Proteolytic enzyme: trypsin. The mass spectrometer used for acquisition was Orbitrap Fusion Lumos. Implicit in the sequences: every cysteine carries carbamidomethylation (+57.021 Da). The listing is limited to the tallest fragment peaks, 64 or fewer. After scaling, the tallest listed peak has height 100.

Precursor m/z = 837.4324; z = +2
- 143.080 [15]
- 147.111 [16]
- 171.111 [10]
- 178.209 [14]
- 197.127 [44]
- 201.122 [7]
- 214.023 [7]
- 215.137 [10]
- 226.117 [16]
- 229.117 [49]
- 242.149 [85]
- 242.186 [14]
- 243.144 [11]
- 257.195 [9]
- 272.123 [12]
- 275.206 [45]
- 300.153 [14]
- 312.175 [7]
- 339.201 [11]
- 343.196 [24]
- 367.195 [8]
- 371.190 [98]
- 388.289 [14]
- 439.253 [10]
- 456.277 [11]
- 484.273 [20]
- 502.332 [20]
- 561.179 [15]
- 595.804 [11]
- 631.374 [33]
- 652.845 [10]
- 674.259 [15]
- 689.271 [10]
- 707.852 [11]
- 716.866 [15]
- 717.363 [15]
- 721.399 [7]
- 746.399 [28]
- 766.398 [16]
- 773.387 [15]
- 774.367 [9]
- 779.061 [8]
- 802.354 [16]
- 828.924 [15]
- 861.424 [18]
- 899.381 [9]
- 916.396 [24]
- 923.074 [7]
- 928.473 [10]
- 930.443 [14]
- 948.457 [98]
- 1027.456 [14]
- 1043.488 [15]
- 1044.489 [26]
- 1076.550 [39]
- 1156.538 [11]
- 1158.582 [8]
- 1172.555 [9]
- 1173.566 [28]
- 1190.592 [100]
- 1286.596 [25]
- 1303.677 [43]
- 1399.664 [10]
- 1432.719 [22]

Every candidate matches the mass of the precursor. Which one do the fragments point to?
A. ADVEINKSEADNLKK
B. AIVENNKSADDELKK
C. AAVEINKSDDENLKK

C, i.e. AAVEINKSDDENLKK. Matched b and y ions: 7 for A, 5 for B and 22 for C.

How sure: 99%
Annotated peaks: 1190.592 y10 | 948.457 y8 | 371.190 b4 | 242.149 b3 | 229.117 internal VE | 275.206 y2 | 1303.677 y11 | 1076.550 y9 | 631.374 y5 | 746.399 y6 | 1173.566 y10-NH3 | 343.196 a4 | 1432.719 y12 | 484.273 b5 | 502.332 y4 | 861.424 y7 | 766.398 y13^2 | 147.111 y1 | 143.080 b2 | 717.363 y12^2 isotope | 716.866 y12^2 | 1043.488 b10 | 828.924 p-NH3^2 | 388.289 y3 | 300.153 internal AVE | 242.186 internal LK | 930.443 y8-H2O | 456.277 a5 | 707.852 y12-H2O^2 | 595.804 y10^2 | 243.144 internal NK | 928.473 b9 | 1399.664 b13 | 171.111 internal AV | 257.195 y2-H2O | 201.122 internal VE-CO